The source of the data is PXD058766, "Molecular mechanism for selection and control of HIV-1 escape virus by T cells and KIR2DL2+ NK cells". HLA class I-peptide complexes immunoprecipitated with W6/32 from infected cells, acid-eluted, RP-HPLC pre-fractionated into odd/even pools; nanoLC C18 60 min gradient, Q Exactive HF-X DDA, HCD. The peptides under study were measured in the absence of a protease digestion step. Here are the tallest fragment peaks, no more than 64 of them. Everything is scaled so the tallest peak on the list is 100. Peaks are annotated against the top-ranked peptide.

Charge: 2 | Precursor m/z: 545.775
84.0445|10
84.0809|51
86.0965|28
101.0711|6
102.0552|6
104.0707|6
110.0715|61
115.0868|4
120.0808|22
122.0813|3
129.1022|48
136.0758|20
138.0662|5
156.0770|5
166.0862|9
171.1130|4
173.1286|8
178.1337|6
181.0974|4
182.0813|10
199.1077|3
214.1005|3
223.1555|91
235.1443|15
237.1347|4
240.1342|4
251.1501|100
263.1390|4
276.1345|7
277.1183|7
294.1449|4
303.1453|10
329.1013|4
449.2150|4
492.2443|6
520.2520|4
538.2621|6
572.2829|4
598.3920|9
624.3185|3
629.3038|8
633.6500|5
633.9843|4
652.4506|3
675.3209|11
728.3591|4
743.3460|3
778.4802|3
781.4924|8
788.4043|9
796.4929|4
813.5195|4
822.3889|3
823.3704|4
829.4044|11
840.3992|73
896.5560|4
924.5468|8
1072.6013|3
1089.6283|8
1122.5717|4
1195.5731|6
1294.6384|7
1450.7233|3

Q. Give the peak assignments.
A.
166.0862,y(1) +F
303.1453,y(2) +H
572.2829,y(5) +PTA
629.3038,y(6) +G
743.3460,y(7) +N
840.3992,y(8) +P
251.1501,b(2) +HL
788.4043,b(8)
822.3889,y(8)-H2O
823.3704,y(8)-NH3
223.1555,a(2)
171.1130,int. PT-CO
181.0974,int. PT-H2O
199.1077,int. PT
538.2621,int. PNGPTA
86.0965,Imm-L/I
110.0715,Imm-H
120.0808,Imm-F

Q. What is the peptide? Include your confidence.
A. HLPNGPTAHF
Probability correct: 99%
Another precursor seems to contribute: KIKEVPTQF (2+), giving y(2) 294.1449, y(4) 492.2443, b(5) 598.3920, b(7) 796.4929, b(8) 924.5468